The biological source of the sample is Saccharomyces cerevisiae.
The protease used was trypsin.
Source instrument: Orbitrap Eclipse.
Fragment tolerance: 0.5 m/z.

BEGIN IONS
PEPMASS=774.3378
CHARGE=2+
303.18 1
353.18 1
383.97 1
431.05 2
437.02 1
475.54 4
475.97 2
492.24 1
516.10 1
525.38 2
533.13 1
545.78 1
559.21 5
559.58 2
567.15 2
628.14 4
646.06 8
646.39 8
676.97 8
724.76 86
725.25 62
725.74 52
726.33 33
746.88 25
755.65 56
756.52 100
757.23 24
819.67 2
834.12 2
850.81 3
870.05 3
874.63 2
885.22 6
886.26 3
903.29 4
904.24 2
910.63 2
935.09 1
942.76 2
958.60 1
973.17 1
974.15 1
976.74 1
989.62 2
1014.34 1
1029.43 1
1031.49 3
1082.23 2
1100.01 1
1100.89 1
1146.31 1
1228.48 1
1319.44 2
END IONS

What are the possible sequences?
1) QTGDDQQESQQQR (99%)

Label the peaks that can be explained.
431.05 y3, 559.21 y4, 646.06 y5, 903.29 y7, 1031.49 y8, 757.23 y6-H2O, 904.24 y7 iso1